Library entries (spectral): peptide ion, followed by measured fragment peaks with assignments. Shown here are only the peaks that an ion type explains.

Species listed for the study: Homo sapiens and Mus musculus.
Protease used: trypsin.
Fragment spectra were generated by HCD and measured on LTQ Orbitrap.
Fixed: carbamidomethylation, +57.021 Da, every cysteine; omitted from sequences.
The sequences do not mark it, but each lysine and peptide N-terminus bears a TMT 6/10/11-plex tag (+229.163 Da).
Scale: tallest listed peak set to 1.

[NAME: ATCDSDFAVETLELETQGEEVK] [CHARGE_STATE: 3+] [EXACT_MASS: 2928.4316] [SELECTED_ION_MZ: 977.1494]
#peak_mz|norm. int.|assignment
1426.631|0.040|b11
1408.622|0.081|b11-H2O
1390.724|0.029|y10
1325.585|0.100|b10
1261.682|0.045|y9
1196.543|0.245|b9
1168.549|0.027|a9
1148.597|0.091|y8
1130.588|0.029|y8-H2O
1097.475|0.722|b8
1079.464|0.035|b8-H2O
1069.480|0.075|a8
1026.438|0.373|b7
1019.555|0.141|y7
998.443|0.072|a7
918.508|0.080|y6
901.483|0.064|y6-NH3
900.498|0.024|y6-H2O
879.370|1.000|b6
861.359|0.044|b6-H2O
790.449|0.380|y5
772.439|0.027|y5-H2O
764.344|0.061|b5
733.428|0.103|y4
677.311|0.219|b4
604.386|0.167|y3
586.376|0.033|y3-H2O
562.285|0.059|b3
475.344|0.248|y2
402.255|0.060|b2
376.276|0.525|y1
344.181|0.045|ETL internal
326.171|0.052|ETL-H2O internal
301.207|0.060|b1
243.134|0.118|LE internal
231.097|0.037|ET internal
230.170|0.249|intact tag
230.113|0.037|TQ internal
229.118|0.051|VE internal
215.139|0.115|TL internal
213.087|0.138|ET-H2O internal
212.103|0.025|TQ-H2O internal
201.123|0.023|VE-CO internal
197.128|0.039|TL-H2O internal
187.144|0.090|TL-CO internal
187.071|0.023|GE internal
171.112|0.035|AV internal
143.118|0.030|AV-CO internal
120.081|0.329|immonium F
Match probability: 0.99

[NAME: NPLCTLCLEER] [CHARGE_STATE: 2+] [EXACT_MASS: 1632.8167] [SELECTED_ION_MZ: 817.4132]
#peak_mz|norm. int.|assignment
1290.614|0.344|y10
1193.562|0.064|y9
1088.540|0.057|b7
1080.478|0.152|y8
928.511|0.089|b6
920.449|0.073|y7
819.402|0.071|y6
815.427|0.117|b5
797.417|0.058|b5-H2O
714.380|0.098|b4
706.317|0.061|y5
554.350|0.110|b3
546.288|0.046|y4
472.222|0.062|PLCT internal
441.266|0.072|b2
403.164|0.055|CLE internal
375.169|0.064|LCT internal
371.174|0.123|PLC internal
357.159|0.054|LCT-H2O internal
344.213|0.396|b1
316.218|0.213|a1
304.161|0.249|y2
230.170|1.000|intact tag
175.119|0.344|y1
158.092|0.074|y1-NH3
133.043|0.095|immonium C(cam)
Match probability: 0.99

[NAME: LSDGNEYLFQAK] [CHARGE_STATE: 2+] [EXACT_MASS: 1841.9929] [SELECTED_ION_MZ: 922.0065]
#peak_mz|norm. int.|assignment
1396.688|0.054|b10
1298.691|0.058|y9
1268.631|0.097|b9
1121.565|0.178|b8
1093.568|0.048|a8
1008.481|0.340|b7
998.585|0.071|y6
980.487|0.148|a7
845.418|0.391|b6
835.521|0.089|y5
817.423|0.145|a6
722.438|0.145|y4
716.376|0.141|b5
688.381|0.073|a5
602.333|0.059|b4
575.371|0.137|y3
558.345|0.055|y3-NH3
545.313|0.375|b3
447.312|0.191|y2
430.286|0.066|b2
376.275|0.216|y1
343.254|0.163|b1
315.259|0.154|a1
230.170|1.000|intact tag
136.075|0.123|immonium Y
120.080|0.155|immonium F
Match probability: 0.99

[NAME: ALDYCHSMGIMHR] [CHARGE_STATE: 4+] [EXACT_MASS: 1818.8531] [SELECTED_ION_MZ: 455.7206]
#peak_mz|norm. int.|assignment
852.409|0.525|b5
831.393|0.189|y7
824.415|0.207|a5
744.362|0.085|y6
692.380|0.301|b4
664.384|0.050|a4
632.785|0.072|b9++
613.322|0.162|y5
538.754|0.244|b7++
529.749|0.198|b7-H2O++
529.317|1.000|b3
495.238|0.144|b6++
443.217|0.491|y3
426.191|0.068|y3-NH3
414.291|0.185|b2
413.159|0.061|HSMG internal
386.296|0.051|a2
312.177|0.399|y2
301.207|0.470|b1
298.096|0.106|CH internal
295.151|0.129|y2-NH3
294.167|0.062|y2-H2O
273.212|0.138|a1
269.106|0.162|MH internal
230.170|0.435|intact tag
225.098|0.112|HS internal
175.119|0.683|y1
158.092|0.090|y1-NH3
156.592|0.077|y2++
136.075|0.452|immonium Y
133.043|0.156|immonium C(cam)
110.071|0.997|immonium H
Match probability: 0.99

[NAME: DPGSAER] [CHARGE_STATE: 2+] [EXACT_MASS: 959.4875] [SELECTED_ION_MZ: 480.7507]
#peak_mz|norm. int.|assignment
786.379|0.043|b6
758.385|0.029|a6
657.338|0.093|b5
639.328|0.023|b5-H2O
629.343|0.065|a5
616.302|1.000|y6
599.276|0.077|y6-NH3
598.292|0.051|y6-H2O
586.301|0.133|b4
568.291|0.067|b4-H2O
558.307|0.054|a4
519.251|0.024|y5
499.270|0.055|b3
471.744|0.021|parent-H2O++
442.191|0.039|PGSAE internal
345.197|0.374|b1
313.150|0.032|PGSA internal
304.161|0.018|y2
287.134|0.027|y2-NH3
242.113|0.043|PGS internal
230.170|0.135|intact tag
224.102|0.017|PGS-H2O internal
201.086|0.021|AE internal
175.118|0.403|y1
158.092|0.072|y1-NH3
155.081|0.023|PG internal
112.087|0.034|immonium R-NH3
Match probability: 0.99

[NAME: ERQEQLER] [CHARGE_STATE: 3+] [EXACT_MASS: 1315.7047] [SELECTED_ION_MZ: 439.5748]
#peak_mz|norm. int.|assignment
941.478|0.057|y7-NH3
900.472|0.053|b5
802.404|0.124|y6
785.379|0.085|y6-NH3
772.413|0.058|b4
755.386|0.114|b4-NH3
674.345|0.159|y5
656.336|0.069|y5-H2O
626.345|0.170|b3-NH3
545.303|0.244|y4
528.277|0.247|y4-NH3
527.293|0.068|y4-H2O
515.313|0.210|b2
507.282|0.055|b6++
498.287|0.299|b2-NH3
479.756|0.089|y7++
450.740|0.368|b5++
417.245|0.303|y3
386.711|0.298|b4++
359.212|0.239|b1
331.217|0.117|a1
304.161|0.227|y2
287.135|0.102|y2-NH3
286.151|0.068|y2-H2O
258.160|0.130|b2++
258.108|0.056|QE internal
240.098|0.074|QE-H2O internal
230.170|0.344|intact tag
175.119|1.000|y1
158.092|0.191|y1-NH3
112.087|0.126|immonium R-NH3
Match probability: 0.99